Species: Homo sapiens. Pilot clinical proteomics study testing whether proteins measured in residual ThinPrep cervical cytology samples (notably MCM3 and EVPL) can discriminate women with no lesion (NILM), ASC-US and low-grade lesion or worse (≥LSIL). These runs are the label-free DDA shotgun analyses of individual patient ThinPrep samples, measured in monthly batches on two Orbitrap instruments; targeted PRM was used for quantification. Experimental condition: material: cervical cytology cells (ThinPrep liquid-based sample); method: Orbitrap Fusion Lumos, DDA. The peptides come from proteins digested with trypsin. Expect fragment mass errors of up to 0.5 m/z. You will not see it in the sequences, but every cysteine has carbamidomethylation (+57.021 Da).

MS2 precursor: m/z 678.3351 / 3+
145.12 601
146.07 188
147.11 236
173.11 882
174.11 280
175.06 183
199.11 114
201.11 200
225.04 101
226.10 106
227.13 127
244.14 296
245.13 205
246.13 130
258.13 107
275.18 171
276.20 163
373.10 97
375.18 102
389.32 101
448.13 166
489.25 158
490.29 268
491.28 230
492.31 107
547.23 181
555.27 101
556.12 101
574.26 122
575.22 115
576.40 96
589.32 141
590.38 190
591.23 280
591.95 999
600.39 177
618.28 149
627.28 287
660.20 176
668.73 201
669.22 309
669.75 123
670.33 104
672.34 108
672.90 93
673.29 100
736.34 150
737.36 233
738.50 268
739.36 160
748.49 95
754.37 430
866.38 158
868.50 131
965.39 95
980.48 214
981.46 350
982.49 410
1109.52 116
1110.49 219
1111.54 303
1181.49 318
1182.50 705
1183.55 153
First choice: TAYGPNGM[Oxidation]NKMVINHLEK (confidence 0.95)
Molecular formula: C87H141N25O27S2; Calculated mass: 2031.9870 Da; Mass error: -1.7 ppm; Bond coverage: 7 of 17; Protein's organism: Homo sapiens; Measured neutral mass: 2031.983 Da; Residues whose order the peaks leave open: T1-A2, Y3-P5, N6-N9, K10-M11, V12-N14, L16-E17
What each peak is:
145.12 601 a(2)
146.07 188 ?
147.11 236 y(1)
173.11 882 b(2)
174.11 280 ?
175.06 183 ?
199.11 114 ?
201.11 200 ?
225.04 101 ?
226.10 106 ?
227.13 127 ?
244.14 296 ?
245.13 205 ?
246.13 130 ?
258.13 107 y(2)-H2O
275.18 171 ?
276.20 163 ?
373.10 97 ?
375.18 102 b(4)-H2O
389.32 101 y(3)
448.13 166 ?
489.25 158 ?
490.29 268 b(5)
491.28 230 ?
492.31 107 ?
547.23 181 ?
555.27 101 ?
556.12 101 ?
574.26 122 ?
575.22 115 ?
576.40 96 ?
589.32 141 ?
590.38 190 ?
591.23 280 b(11)++
591.95 999 ?
600.39 177 ?
618.28 149 ?
627.28 287 ?
660.20 176 ?
668.73 201 ?
669.22 309 ?
669.75 123 ?
670.33 104 ?
672.34 108 prec-H2O+++
672.90 93 ?
673.29 100 ?
736.34 150 ?
737.36 233 ?
738.50 268 ?
739.36 160 ?
748.49 95 ?
754.37 430 b(14)++
866.38 158 ?
868.50 131 ?
965.39 95 ?
980.48 214 ?
981.46 350 ?
982.49 410 ?
1109.52 116 ?
1110.49 219 ?
1111.54 303 y(9)
1181.49 318 b(11)
1182.50 705 ?
1183.55 153 ?